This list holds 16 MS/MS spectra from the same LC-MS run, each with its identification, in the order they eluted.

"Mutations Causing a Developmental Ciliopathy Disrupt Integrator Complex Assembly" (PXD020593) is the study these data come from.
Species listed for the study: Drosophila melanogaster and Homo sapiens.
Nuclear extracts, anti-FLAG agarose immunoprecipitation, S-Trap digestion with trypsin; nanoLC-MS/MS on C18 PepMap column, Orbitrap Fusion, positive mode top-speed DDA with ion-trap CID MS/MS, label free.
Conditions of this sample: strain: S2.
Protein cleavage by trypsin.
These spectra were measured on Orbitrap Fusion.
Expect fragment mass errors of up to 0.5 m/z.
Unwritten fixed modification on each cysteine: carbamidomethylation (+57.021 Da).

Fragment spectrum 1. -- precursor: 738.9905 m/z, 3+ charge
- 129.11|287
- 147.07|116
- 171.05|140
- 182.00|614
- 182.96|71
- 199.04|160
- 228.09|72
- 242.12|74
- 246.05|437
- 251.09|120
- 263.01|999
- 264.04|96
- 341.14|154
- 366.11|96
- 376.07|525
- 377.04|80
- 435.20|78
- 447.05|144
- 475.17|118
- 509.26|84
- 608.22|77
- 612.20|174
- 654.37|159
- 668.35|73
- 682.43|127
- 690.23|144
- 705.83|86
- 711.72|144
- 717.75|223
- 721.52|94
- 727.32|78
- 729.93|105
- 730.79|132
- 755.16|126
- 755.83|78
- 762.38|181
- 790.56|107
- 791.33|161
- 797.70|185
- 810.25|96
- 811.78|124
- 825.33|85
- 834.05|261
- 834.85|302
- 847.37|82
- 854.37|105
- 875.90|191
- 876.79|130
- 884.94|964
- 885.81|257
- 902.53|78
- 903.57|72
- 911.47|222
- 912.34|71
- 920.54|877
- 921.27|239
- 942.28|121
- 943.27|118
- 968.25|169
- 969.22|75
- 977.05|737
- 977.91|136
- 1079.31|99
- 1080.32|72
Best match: DM[Oxidation]LATSASDVEHSQDHNDVK - firm
Explained intensity: 55%; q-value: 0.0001
What each peak is: y1 (147.07), y2-H2O (228.09), y2 (246.05), b2 (263.01), b3 (376.07), b3 isotope (377.04), b4 (447.05), y4 (475.17), y5 (612.20), y11++ (654.37), y12++ (711.72), y6 (727.32), y13++ (755.16), y14++ (791.33), y15++ (834.85), y16-H2O++ (875.90), y16++ (884.94), y17-H2O++ (911.47), y17++ (920.54), y8 (942.28), y18++ (977.05), y9 (1079.31), y9 isotope (1080.32)

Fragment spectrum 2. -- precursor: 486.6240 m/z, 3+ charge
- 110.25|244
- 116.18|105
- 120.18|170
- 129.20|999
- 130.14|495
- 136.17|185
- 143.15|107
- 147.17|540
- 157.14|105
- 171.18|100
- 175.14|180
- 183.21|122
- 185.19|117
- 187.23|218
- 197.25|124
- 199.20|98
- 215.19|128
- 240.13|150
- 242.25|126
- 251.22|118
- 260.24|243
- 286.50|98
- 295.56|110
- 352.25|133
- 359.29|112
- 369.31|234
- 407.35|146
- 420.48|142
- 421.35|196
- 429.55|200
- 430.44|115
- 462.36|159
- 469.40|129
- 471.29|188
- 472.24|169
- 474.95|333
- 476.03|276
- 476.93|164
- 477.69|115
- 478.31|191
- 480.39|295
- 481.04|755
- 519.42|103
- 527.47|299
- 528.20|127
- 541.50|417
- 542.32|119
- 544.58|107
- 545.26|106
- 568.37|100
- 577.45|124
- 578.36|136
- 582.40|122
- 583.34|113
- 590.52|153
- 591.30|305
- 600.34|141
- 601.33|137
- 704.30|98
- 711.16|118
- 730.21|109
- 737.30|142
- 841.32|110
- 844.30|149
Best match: QQLHTLHQIVLK - firm
Explained intensity: 34%; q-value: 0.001
What each peak is: imm(H) (110.25), y1-H2O or b2++ (129.20), y1 (147.17), b2-NH3 (240.13), y2-H2O (242.25), y2 (260.24), b3-H2O or b6-H2O++ (352.25), y3 (359.29), y6++ (369.31), p-H2O+++ (481.04), b9-H2O++ (541.50), y5-H2O (582.40), y5 (600.34)

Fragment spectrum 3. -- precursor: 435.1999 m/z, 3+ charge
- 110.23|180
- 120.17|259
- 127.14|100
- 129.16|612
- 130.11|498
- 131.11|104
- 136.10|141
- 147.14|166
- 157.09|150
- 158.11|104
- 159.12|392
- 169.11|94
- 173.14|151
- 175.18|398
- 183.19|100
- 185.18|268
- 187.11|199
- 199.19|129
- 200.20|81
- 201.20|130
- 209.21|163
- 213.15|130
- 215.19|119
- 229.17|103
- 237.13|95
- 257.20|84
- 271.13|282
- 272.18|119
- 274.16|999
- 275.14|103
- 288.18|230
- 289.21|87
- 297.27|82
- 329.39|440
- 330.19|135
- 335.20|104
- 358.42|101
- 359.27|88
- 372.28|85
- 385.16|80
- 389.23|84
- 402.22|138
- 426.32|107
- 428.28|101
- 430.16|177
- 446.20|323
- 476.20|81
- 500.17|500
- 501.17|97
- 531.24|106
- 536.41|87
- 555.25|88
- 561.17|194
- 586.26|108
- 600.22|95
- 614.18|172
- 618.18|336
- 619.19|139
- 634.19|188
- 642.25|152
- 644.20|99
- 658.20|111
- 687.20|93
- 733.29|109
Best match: MRPDWGDGDVR - firm
Explained intensity: 36%; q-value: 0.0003
What each peak is: y1-H2O (157.09), imm(W) (159.12), y1 (175.18), b2-NH3 (271.13), y2 (274.16), b2 (288.18), b3 (385.16), y3 (389.23), y4 (446.20), b4 (500.17), b4 isotope (501.17), y5 (561.17), y6 (618.18), y6 isotope (619.19)

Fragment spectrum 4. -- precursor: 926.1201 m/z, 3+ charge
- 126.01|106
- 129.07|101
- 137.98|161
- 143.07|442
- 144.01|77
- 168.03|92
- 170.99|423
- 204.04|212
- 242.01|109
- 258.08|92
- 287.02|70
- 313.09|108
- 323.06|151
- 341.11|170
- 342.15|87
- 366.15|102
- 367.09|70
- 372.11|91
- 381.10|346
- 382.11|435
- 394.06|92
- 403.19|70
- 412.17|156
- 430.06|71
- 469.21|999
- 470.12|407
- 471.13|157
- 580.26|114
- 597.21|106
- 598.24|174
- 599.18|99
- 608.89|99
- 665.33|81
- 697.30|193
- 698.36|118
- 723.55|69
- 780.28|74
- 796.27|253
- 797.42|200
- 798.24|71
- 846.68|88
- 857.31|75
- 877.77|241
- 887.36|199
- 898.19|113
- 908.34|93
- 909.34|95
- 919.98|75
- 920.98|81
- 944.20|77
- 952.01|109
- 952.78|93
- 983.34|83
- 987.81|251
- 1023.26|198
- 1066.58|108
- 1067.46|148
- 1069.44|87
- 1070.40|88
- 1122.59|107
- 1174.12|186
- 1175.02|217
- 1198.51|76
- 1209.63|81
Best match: AVSTASQSAAEESGNTSESSVVVEPPKK - firm
Explained intensity: 52%; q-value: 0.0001
What each peak is: y2++ (137.98), a2 (143.07), b2 (170.99), b3 (258.08), b4-H2O (341.11), y3 (372.11), b5-H2O (412.17), b5 (430.06), y4 (469.21), y4 isotope (470.12), y5-H2O (580.26), y5 (598.24), y6 (697.30), y7 (796.27), b10-NH3 (857.31), y17++ (887.36), p-H2O+++ (919.98), y18++ (952.01), y19++ (987.81), y20++ (1023.26), y21++ (1066.58), y10 (1069.44), y23++ (1174.12), y11 (1198.51), y24++ (1209.63)

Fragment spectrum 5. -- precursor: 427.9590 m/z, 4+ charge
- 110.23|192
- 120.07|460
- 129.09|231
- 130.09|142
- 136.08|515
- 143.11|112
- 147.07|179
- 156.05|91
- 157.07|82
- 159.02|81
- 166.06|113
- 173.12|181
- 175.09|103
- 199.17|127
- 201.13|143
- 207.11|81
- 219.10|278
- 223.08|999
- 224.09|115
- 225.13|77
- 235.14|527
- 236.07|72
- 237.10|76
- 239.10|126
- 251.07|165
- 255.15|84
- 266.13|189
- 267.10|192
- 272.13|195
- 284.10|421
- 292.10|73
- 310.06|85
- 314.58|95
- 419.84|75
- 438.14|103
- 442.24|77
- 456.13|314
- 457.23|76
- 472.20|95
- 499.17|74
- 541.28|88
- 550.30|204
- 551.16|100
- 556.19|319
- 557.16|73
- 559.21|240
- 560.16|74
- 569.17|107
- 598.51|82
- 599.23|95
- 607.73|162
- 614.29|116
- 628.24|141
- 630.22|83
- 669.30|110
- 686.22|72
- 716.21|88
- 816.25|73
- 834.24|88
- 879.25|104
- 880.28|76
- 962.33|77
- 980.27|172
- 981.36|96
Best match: LSYMPHTYFIGDHK - firm
Explained intensity: 37%; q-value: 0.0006
What each peak is: imm(F) (120.07), y1-H2O (129.09), imm(Y) (136.08), y1 (147.07), a2 (173.12), b2 (201.13), y2-H2O (266.13), y2-NH3 (267.10), y2 (284.10), y4-H2O (438.14), y4 (456.13), y4 isotope (457.23), y9++ (559.21), y5 (569.17), y10++ (607.73), y6 (716.21), y7 (879.25), y8-H2O (962.33)

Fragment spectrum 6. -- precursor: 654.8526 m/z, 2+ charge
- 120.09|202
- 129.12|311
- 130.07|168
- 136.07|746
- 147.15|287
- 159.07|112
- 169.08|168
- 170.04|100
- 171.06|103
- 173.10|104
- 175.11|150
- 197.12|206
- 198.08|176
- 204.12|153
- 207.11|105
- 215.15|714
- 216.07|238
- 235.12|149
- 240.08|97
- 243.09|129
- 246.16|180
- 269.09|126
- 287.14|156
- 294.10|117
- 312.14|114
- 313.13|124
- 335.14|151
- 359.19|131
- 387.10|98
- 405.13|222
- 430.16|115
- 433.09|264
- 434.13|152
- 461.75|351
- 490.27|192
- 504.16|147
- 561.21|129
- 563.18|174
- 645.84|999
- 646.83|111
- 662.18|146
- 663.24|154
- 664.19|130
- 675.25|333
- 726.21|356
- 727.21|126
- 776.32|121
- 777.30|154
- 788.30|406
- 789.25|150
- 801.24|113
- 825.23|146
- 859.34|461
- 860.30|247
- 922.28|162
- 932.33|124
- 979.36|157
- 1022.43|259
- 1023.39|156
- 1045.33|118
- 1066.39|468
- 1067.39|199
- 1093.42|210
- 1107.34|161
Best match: QSAYAINAMLVK - firm
Explained intensity: 47%; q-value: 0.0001
What each peak is: y1-H2O (129.12), imm(Y) (136.07), y1 (147.15), y2 (246.16), b3-H2O (269.09), b3 (287.14), y3 (359.19), y8++ (430.16), b4-NH3 (433.09), y4 (490.27), b5-NH3 (504.16), y5 (561.21), p-H2O++ (645.84), y6 (675.25), y7 (788.30), y7 isotope (789.25), b8-H2O (801.24), y8 (859.34), y8 isotope (860.30), b9-H2O (932.33), y9 (1022.43), y9 isotope (1023.39), b10-H2O (1045.33), y10 (1093.42)

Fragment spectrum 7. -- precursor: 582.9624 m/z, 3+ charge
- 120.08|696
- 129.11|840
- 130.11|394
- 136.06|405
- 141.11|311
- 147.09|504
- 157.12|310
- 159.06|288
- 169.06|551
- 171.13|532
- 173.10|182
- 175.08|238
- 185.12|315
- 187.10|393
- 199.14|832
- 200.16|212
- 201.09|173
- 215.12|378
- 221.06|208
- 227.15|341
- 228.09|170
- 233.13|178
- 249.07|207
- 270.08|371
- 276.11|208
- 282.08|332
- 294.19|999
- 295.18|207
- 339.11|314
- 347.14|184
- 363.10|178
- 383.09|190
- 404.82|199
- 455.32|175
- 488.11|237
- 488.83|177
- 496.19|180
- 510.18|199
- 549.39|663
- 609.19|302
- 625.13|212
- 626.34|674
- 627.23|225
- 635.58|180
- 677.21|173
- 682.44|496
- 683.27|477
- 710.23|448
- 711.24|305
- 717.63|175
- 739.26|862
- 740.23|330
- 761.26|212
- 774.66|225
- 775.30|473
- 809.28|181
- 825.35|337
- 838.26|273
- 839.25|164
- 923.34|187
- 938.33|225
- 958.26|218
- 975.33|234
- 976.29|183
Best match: TAPPELQGGWFTSDLK - good
Explained intensity: 26%; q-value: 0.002
What each peak is: imm(F) (120.08), y1-H2O (129.11), y1 (147.09), imm(W) (159.06), b2 (173.10), b3 (270.08), b5 (496.19), b10-H2O++ (510.18), b6 (609.19), y11++ (626.34), y6 (710.23), y13++ (739.26)

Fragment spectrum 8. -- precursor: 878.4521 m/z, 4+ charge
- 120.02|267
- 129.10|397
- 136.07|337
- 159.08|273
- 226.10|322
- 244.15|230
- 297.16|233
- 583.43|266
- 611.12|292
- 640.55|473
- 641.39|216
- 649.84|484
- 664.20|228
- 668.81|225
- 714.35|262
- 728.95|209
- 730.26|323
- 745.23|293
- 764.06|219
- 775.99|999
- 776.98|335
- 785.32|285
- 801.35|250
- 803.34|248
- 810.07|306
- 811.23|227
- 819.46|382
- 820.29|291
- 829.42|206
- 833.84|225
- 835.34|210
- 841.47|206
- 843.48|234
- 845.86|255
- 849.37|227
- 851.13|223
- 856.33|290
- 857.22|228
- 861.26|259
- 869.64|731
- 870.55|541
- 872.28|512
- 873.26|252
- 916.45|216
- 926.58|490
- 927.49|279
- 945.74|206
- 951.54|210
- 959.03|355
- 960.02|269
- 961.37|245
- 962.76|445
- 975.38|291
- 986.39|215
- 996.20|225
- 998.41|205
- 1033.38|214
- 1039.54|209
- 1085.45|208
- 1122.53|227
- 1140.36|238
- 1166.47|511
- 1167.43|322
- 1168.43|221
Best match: AATAPAGAAATAGASPSYTAITSPVSTPTSALANSHLR - good
Explained intensity: 24%; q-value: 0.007
What each peak is: imm(Y) (136.07), b3 (244.15), b8 (611.12), b9-H2O (664.20), y15++ (775.99), y7 (810.07), y16++ (819.46), y18++ (926.58), b26++ or b15-H2O (1122.53), b15 (1140.36), y11 (1166.47), y11 isotope (1167.43)

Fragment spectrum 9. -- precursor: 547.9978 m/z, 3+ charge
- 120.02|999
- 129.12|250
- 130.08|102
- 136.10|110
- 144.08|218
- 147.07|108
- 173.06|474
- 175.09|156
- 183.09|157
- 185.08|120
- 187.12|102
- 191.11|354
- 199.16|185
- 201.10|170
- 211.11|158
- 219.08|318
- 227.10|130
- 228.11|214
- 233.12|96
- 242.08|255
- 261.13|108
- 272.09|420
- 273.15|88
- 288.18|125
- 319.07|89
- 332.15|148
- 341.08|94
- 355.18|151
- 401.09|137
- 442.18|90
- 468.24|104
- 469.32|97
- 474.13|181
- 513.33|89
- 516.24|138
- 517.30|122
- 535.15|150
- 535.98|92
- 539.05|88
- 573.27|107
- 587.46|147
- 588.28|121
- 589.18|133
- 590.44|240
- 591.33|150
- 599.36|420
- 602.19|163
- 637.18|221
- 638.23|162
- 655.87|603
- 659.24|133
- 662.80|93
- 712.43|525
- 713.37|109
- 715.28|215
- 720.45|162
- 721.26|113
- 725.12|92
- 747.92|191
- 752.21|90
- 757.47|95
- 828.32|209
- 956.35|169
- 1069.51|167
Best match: FAIIQLQLLQGNRK - firm
Explained intensity: 42%; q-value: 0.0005
What each peak is: imm(F) (120.02), y1 (147.07), a2 (191.11), b2 (219.08), b3 (332.15), y4 (474.13), y9++ (535.15), b5 (573.27), y10++ (599.36), y5 (602.19), y11++ (655.87), y12++ (712.43), y6 (715.28), y13++ (747.92), y7 (828.32), y8 (956.35), y9 (1069.51)

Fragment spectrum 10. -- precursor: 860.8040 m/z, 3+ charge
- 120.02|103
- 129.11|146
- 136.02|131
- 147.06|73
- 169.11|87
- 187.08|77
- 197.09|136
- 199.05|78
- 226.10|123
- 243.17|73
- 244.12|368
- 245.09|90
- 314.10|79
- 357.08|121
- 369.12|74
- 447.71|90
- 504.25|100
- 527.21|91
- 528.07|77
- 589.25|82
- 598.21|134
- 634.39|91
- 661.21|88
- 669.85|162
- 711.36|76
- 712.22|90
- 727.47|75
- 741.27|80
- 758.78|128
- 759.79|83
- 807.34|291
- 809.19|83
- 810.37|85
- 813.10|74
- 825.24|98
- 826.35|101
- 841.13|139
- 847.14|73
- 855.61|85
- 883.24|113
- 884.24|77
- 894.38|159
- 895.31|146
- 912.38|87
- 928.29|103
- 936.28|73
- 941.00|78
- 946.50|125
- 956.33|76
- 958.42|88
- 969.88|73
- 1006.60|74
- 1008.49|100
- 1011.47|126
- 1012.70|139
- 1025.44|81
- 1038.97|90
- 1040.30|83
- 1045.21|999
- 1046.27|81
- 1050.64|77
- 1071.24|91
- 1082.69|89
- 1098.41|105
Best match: TPVSAAANLSIQNAGSSGATAIQIIPK - firm
Explained intensity: 34%; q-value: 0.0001
What each peak is: y1 (147.06), b2 (199.05), y2-H2O (226.10), y2 (244.12), y3 (357.08), b6 (527.21), y5 or b7 (598.21), b13++ (634.39), b14++ (669.85), y6 (711.36), b8 (712.22), b9-H2O (807.34), b9 (825.24), y8 (883.24), y8 isotope (884.24), b10-H2O (894.38), b10 (912.38), y10 (1011.47), b11 (1025.44), y11 or y23++ (1098.41)

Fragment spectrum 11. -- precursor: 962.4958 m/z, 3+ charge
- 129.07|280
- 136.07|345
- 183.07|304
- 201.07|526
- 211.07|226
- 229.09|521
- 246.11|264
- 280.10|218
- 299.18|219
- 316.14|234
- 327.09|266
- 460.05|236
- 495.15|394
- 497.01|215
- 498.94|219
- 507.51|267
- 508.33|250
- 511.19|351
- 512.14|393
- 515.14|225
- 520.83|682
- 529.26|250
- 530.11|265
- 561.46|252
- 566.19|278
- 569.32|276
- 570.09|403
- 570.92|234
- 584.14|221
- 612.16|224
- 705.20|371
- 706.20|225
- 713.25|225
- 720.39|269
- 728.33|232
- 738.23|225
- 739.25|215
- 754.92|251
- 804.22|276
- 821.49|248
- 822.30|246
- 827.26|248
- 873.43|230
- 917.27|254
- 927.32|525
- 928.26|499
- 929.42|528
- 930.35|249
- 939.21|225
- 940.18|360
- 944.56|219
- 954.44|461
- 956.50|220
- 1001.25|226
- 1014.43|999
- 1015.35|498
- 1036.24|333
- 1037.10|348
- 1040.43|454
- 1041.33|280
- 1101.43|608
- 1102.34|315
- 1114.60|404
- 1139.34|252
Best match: QQSSVVDNVTVINATDLSPLVENTDVK - good
Explained intensity: 37%; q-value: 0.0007
What each peak is: y1-H2O or b2++ (129.07), a2 (229.09), y2 (246.11), a3 (316.14), b3-NH3 (327.09), b5-H2O (512.14), b5 (530.11), b6-NH3 (612.16), y6 (705.20), b14++ (728.33), y7 (804.22), b16-H2O++ (827.26), y8 (917.27), b18-H2O++ (927.32), y9 (1014.43), y9 isotope (1015.35), b10-H2O (1040.43), b10-H2O isotope (1041.33), y10 (1101.43), y10 isotope (1102.34)

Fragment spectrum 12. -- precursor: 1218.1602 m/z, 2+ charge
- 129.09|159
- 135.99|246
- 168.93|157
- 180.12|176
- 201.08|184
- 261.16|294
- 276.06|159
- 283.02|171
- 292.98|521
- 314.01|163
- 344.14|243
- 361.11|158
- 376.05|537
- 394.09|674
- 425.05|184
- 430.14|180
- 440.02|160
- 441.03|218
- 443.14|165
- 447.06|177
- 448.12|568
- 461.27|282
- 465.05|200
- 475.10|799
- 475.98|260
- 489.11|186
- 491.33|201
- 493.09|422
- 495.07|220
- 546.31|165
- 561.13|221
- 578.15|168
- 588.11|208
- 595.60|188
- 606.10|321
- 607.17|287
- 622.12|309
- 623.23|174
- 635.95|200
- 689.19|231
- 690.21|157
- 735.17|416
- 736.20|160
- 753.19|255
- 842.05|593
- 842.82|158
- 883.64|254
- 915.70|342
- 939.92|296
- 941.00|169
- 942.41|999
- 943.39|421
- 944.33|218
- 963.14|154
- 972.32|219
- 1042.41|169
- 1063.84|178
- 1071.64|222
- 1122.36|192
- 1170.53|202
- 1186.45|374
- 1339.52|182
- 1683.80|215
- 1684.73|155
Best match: YETVIM[Oxidation]PVFGIQVPFHISTIK - firm
Explained intensity: 51%; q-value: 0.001
What each peak is: b2 (292.98), y3-NH3 (344.14), y3 (361.11), b3-H2O (376.05), b3 (394.09), y4-H2O (430.14), y4 (448.12), a4 (465.05), b4-H2O (475.10), b4-H2O isotope (475.98), b4 (493.09), y5 (561.13), a5 (578.15), b5-H2O (588.11), b5 (606.10), b6-H2O (735.17), b6-H2O isotope (736.20), b6 (753.19), y15++ (842.05), y16++ (915.70), y8 (942.41), y8 isotope (943.39), y12 (1339.52)

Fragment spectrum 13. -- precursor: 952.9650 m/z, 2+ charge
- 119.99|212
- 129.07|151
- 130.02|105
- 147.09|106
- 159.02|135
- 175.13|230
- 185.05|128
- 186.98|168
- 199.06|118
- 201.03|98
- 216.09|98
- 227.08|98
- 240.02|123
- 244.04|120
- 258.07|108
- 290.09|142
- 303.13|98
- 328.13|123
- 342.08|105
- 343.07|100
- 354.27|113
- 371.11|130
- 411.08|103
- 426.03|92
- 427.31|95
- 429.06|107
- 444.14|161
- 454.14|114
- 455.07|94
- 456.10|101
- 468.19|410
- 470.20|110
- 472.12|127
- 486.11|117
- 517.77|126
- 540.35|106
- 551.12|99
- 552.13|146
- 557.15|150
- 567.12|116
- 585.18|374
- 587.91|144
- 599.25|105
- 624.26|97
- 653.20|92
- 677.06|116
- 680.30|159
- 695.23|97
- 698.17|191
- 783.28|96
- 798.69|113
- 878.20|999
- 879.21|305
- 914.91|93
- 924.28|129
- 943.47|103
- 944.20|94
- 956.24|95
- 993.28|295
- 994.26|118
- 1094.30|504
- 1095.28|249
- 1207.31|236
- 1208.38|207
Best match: LDVGSLLITDPNDFDDR - firm
Explained intensity: 52%; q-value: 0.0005
What each peak is: imm(F) (119.99), y1 (175.13), a2 (201.03), y2 (290.09), b3 (328.13), a5 (444.14), b5-H2O (454.14), b5 (472.12), y4 (552.13), a6 (557.15), b6-H2O (567.12), b6 (585.18), b7-H2O (680.30), b7 (698.17), y7 (878.20), y7 isotope (879.21), y8 (993.28), y8 isotope (994.26), y9 (1094.30), y9 isotope (1095.28), y10 (1207.31), y10 isotope (1208.38)

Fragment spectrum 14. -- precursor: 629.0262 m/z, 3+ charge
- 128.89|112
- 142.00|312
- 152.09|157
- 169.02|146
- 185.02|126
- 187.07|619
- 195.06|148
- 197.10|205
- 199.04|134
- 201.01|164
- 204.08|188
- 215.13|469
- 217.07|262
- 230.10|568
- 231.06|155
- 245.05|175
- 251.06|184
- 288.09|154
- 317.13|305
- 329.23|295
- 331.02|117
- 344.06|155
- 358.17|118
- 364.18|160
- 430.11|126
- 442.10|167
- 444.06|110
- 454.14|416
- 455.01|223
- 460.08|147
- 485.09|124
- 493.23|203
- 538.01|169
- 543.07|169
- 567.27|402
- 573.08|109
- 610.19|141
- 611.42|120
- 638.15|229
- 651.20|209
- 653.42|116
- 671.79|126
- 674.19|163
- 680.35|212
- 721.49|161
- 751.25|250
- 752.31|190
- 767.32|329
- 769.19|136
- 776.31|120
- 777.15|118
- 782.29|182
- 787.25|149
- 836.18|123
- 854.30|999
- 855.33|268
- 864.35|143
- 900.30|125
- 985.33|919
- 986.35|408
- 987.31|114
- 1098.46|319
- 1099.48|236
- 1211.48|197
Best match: LTTQVMLIMSSILHLGK - firm
Explained intensity: 54%; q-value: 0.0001
What each peak is: a2 (187.07), y2 (204.08), b2 (215.13), a3 (288.09), y3 (317.13), b4 (444.06), y4 (454.14), y9++ (493.23), b5 (543.07), y5 (567.27), y12++ (671.79), b6 (674.19), y6 (680.35), y13++ (721.49), y7 (767.32), b7-H2O (769.19), b7 (787.25), y15++ (836.18), y8 (854.30), y8 isotope (855.33), b8 (900.30), y9 (985.33), y9 isotope (986.35), y10 (1098.46), y10 isotope (1099.48), y11 (1211.48)

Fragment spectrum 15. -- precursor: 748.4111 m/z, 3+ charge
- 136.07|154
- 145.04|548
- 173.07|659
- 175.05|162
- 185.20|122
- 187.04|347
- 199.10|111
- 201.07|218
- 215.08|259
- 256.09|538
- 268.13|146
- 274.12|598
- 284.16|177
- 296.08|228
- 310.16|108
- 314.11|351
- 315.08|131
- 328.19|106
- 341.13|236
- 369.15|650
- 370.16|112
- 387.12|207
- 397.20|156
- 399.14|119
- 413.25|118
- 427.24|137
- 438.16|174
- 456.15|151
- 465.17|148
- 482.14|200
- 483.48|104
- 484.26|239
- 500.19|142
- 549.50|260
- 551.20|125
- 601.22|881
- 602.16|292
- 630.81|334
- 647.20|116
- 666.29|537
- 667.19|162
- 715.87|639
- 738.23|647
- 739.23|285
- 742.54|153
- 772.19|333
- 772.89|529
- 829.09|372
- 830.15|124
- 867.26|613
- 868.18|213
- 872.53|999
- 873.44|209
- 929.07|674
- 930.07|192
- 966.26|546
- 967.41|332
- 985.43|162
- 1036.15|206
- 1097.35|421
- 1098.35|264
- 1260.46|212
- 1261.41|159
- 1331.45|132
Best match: TATLLSLIVAYMVEHPETVR - firm
Explained intensity: 73%; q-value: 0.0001
What each peak is: imm(Y) (136.07), a2 (145.04), b2 (173.07), y1 (175.05), y2-H2O or b3-H2O (256.09), y2 (274.12), b4-H2O (369.15), b4-H2O isotope (370.16), b4 (387.12), b5-H2O (482.14), b5 (500.19), y9++ (549.50), y5 (601.22), y5 isotope (602.16), y10++ (630.81), y11++ (666.29), y12++ (715.87), y6 (738.23), y6 isotope (739.23), p-H2O+++ (742.54), y13++ (772.89), y14++ (829.09), y7 (867.26), y7 isotope (868.18), y15++ (872.53), y16++ (929.07), y8 (966.26), y8 isotope (967.41), y17++ or b18++ (985.43), y18++ (1036.15), y9 (1097.35), y9 isotope (1098.35), y10 (1260.46), y10 isotope (1261.41), y11 (1331.45)

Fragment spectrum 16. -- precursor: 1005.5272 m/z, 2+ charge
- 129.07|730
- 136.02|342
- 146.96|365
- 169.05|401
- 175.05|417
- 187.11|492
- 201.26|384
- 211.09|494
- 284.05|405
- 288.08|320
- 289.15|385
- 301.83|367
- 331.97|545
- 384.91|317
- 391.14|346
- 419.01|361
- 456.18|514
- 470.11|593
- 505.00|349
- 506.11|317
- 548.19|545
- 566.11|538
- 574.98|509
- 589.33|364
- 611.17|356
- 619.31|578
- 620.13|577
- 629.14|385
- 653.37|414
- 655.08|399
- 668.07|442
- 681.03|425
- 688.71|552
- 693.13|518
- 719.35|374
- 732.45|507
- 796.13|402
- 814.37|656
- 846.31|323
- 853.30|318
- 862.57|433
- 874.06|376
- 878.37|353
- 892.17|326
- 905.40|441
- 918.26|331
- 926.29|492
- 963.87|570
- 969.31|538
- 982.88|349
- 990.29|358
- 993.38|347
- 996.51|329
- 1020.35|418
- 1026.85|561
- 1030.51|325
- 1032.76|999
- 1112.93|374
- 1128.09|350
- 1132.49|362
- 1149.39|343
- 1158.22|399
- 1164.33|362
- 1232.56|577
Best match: YATDDVNVITTVVLDLMK - good
Explained intensity: 15%; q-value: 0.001
What each peak is: y1-H2O (129.07), y1 (146.96), y3 (391.14), b5-H2O (548.19), b5 (566.11), y5 (619.31), b8 (878.37), p-H2O++ (996.51), y10 (1132.49)